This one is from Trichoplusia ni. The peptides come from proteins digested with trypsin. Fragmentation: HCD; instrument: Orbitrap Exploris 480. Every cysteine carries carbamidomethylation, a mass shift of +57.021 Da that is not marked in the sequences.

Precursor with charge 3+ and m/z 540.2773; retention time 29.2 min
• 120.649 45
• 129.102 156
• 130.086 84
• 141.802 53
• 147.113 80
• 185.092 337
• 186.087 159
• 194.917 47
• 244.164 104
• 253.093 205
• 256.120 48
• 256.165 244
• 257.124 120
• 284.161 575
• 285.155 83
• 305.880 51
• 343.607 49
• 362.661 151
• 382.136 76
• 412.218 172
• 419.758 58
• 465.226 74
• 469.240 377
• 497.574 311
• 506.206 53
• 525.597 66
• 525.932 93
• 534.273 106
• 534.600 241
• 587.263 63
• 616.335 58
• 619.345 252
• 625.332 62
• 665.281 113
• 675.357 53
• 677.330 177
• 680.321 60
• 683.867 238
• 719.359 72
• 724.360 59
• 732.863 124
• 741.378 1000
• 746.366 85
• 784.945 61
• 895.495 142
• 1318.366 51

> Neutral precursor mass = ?
1617.810 Da, which is the difference m/z − 1.00728 multiplied by 3.

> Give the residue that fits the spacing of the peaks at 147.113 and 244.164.
The residue mass of proline (P) is 97.053, which matches the gap of 97.051.

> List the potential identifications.
HDEWRPAERPTPK, probability 90%

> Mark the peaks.
147.113 -> y1; 244.164 -> y2; 895.495 -> y8; 619.345 -> y10^2; 683.867 -> y11^2; 741.378 -> y12^2; 253.093 -> b2; 382.136 -> b3; 362.661 -> b5^2; 129.102 -> y1-18; 130.086 -> y1-17; 675.357 -> y11-17^2; 732.863 -> y12-17^2; 534.273 -> parent-18^3; 534.600 -> parent-17^3

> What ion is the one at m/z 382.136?
The peak at m/z 382.136 is b3: the first 3 residues (HDE), charge 1+.

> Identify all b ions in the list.
b2, b3 and b5.

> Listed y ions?
y1, y2, y8, y10, y11 and y12.

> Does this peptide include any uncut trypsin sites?
Zero.